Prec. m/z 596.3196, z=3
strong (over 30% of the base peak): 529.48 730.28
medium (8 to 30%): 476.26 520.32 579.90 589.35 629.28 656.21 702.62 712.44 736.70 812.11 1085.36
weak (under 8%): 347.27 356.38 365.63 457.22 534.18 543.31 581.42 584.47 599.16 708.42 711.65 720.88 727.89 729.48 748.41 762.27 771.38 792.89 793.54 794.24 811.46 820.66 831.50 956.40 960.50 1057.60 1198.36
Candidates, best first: {"C[+57.0215]LLELTPEEIIETVK": "very strong"}
Intensity explained: 73% | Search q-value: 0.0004 | From protein: NADH-quinone oxidoreductase subunit NuoF (FXB42_01830, A0A5D0WX77) | Organism: Acetobacterium wieringae | Observed mass: 1785.937 Da | Stretches of unproven order: C1-L5, V14-K15
Ion assignments: 347.27: y3 | 476.26: y4 | 589.35: y5 | 702.62: y6 | 831.50: y7 | 960.50: y8 | 1057.60: y9 | 529.48: y9++ | 579.90: y10++ | 629.28: b5 | 730.28: b6 | 956.40: b8 | 543.31: b9++ | 656.21: b11++ | 720.88: b12++ | 771.38: b13++ | 520.32: y9-H2O++ | 748.41: y13-H2O++ | 812.11: b14-H2O++

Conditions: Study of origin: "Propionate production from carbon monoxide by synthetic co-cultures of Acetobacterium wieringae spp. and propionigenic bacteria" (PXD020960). Organisms in this study: Acetobacterium wieringae and Anaerotignum neopropionicum DSM 3847. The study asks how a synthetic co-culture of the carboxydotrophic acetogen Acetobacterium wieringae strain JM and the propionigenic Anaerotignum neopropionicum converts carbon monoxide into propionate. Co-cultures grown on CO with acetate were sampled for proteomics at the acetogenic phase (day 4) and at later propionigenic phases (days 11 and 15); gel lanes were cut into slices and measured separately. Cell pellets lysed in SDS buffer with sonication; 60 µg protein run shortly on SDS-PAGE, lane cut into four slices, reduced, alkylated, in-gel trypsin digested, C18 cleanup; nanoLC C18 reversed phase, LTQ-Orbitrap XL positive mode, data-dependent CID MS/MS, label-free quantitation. Sample details: strain: Acetobacterium wieringae strain JM + Anaerotignum neopropionicum DSM 3847; material: cell pellet; treatment: carbon monoxide with 20 mM acetate; medium: basal medium with 1 mM formate, 0.1 g/L yeast extract, 20 mM acetate, CO/N2/CO2 (50:30:20) headspace; time: day 4; extract: SDS lysate, in-gel trypsin digest; fraction: gel slice 2. Peptides were generated by digestion with trypsin. Method used for fragmentation: CID. The fragment scans are low resolution (about ±0.5 m/z).